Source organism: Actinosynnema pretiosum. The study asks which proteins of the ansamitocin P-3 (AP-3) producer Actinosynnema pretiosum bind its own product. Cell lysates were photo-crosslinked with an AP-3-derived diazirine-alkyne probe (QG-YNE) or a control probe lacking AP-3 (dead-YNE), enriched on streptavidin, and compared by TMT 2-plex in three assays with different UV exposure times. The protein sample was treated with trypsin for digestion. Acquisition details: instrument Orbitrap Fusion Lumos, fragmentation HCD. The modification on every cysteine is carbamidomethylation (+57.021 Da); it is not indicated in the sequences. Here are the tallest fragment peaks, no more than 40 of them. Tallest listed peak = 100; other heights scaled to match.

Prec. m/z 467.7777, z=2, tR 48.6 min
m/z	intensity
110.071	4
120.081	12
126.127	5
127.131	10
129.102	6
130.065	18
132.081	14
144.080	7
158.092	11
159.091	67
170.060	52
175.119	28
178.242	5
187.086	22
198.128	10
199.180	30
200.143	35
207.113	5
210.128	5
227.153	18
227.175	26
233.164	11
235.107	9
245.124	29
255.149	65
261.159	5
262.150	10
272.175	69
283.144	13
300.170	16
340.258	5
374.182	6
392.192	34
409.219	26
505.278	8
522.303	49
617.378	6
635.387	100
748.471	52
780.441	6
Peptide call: WLIIFSR
Probability: 0.99
Mods: none | Mass error: -3.0 ppm | Explained intensity: 67% | Bonds covered: 6 of 6 | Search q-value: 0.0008 | From protein: Small ribosomal subunit protein uS7 (rpsG, A0AA45L308) | Species: Actinosynnema pretiosum
Peak assignments:
* 120.081 = immonium F
* 158.092 = y1-NH3
* 159.091 = immonium W
* 175.119 = y1
* 199.180 = internal-LI-CO
* 207.113 = internal-FS-CO
* 227.175 = internal-LI
* 233.164 = internal-IF-CO
* 235.107 = internal-FS
* 245.124 = y2-NH3
* 261.159 = internal-IF
* 262.150 = y2
* 272.175 = a2
* 300.170 = b2
* 340.258 = internal-LII
* 392.192 = y3-NH3
* 409.219 = y3
* 505.278 = y4-NH3
* 522.303 = y4
* 617.378 = y5-H2O
* 635.387 = y5
* 748.471 = y6